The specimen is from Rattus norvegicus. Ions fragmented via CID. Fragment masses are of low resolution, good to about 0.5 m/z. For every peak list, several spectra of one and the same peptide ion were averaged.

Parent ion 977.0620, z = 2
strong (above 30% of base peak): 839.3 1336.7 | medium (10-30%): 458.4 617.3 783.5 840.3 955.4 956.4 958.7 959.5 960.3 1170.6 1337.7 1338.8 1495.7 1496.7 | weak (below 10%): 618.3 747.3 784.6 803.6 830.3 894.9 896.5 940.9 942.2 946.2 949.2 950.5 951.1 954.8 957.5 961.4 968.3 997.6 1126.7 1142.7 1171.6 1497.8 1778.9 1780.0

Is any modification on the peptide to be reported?
No, none.

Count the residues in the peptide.
Its length is 17 residues.

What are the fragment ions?
458.4 = y4, 783.5 = y7 +PVE, 896.5 = y8 +L, 997.6 = y9 +T, 1126.7 = y10 +E, 1336.7 = y12 +PL, 747.3 = y13++ +R, 803.6 = y14++ +L, 839.3 = y15++ +A, 617.3 = b5, 956.4 = b8 +PLE, 1170.6 = b10 +TL, 1495.7 = b13 +PVE, 1778.9 = b16 +GLI, 1142.7 = a10, 968.3 = prec-H2O++, 618.3 = b5 isotope, 784.6 = y7 isotope, 957.5 = b8 isotope, 1171.6 = b10 isotope, 1337.7 = y12 isotope, 1496.7 = b13 isotope, 1780.0 = b16 isotope

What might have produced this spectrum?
{"FEALRPLETLPVEGLIR": "confident, 99%"}

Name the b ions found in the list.
b5, b8, b10, b13 and b16.

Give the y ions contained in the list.
y4, y7, y8, y9, y10, y12, y13, y14 and y15.

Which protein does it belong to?
Cytoplasmic dynein 1 heavy chain 1 (Dync1h1, P38650), residues 2805 to 2821.